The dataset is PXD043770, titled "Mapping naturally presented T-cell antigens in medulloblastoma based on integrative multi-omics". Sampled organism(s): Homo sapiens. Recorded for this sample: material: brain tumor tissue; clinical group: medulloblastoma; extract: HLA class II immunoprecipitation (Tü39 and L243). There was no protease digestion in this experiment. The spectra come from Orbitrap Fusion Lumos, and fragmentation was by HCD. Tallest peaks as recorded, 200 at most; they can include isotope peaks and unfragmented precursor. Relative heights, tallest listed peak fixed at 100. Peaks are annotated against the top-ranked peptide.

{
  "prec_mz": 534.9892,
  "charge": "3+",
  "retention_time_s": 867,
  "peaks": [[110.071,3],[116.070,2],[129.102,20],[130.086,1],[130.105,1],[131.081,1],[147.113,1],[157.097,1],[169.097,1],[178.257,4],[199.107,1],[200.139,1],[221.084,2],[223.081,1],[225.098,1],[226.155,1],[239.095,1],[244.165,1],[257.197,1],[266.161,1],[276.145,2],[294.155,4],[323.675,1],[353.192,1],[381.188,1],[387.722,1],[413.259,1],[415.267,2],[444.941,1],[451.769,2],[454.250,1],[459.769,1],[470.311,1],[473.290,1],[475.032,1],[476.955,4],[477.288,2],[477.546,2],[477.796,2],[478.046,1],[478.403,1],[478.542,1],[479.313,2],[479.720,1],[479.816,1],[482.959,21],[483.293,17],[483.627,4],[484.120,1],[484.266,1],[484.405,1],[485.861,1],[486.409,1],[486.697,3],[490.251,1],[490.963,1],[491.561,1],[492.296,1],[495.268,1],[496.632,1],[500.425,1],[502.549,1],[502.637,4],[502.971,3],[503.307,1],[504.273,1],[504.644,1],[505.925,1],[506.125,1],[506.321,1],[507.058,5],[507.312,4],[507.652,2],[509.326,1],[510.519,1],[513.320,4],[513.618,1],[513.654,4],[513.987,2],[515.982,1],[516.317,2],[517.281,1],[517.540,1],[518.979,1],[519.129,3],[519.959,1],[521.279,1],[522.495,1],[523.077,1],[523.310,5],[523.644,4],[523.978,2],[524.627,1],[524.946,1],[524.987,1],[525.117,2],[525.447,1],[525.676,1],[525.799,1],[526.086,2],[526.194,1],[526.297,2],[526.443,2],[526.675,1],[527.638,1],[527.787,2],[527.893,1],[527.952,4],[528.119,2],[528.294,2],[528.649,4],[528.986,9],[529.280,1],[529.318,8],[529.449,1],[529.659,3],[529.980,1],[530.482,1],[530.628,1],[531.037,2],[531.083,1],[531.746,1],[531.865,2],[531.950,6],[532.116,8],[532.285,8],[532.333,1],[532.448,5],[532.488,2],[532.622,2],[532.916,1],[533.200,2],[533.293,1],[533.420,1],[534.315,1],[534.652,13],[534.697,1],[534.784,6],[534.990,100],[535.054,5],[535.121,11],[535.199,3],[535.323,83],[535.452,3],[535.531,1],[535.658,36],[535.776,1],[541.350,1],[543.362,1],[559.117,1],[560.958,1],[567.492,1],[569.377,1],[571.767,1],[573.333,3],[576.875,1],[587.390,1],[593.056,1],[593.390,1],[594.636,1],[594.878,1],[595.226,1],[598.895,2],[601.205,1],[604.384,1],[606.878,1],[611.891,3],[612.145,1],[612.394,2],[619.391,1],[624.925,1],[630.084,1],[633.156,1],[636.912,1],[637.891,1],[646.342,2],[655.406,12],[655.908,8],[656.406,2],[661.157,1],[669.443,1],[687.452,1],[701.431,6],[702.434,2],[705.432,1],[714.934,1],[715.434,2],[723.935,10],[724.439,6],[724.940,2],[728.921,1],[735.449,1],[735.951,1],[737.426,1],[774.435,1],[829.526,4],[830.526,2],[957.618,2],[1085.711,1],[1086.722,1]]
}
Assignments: 116.070 is y1 | 573.333 is y5 | 701.431 is y6 | 829.526 is y7 | 415.267 is y7++ | 957.618 is y8 | 479.313 is y8++ | 1085.711 is y9 | 543.362 is y9++ | 611.891 is y10++ | 655.406 is y11++ | 723.935 is y12++ | 482.959 is y12+++ | 515.982 is y13+++ | 157.097 is b2 | 294.155 is b3 | 381.188 is b4 | 646.342 is b6 | 323.675 is b6++ | 774.435 is b7 | 387.722 is b7++ | 451.769 is b8++ | 470.311 is y8-H2O++ | 714.934 is y12-H2O++ | 276.145 is b3-H2O | 735.449 is b13-H2O++ | 129.102 is a2 | 266.161 is a3 | 353.192 is a4 | 528.986 is p-H2O+++ | 534.990 is p+++ | 490.251 is int. HSHK | 110.071 is imm(H) | 130.105 is a2 iso1 | 479.816 is y8++ iso1 | 483.293 is y12+++ iso1 | 483.627 is y12+++ iso2 | 516.317 is y13+++ iso1 | 529.318 is p-H2O+++ iso1 | 612.394 is y10++ iso1 | 655.908 is y11++ iso1 | 656.406 is y11++ iso2 | 702.434 is y6 iso1 | 724.439 is y12++ iso1 | 724.940 is y12++ iso2 | 735.951 is b13-H2O++ iso1 | 830.526 is y7 iso1 | 1086.722 is y9 iso1
Peptide call: GVHSHKKKKIRTSP
Certainty: firm, 99%
Mods: none | Elemental formula: C70H123N25O18 | Theoretical neutral mass: 1601.9478 Da | Error: -1.3 ppm | Bonds covered: 10 of 13 | Source protein: Large ribosomal subunit protein uL23 (RPL23A, P62750) | Location: 31-44 | Neutral mass: 1601.946 Da | Order taken from the database: I10-S13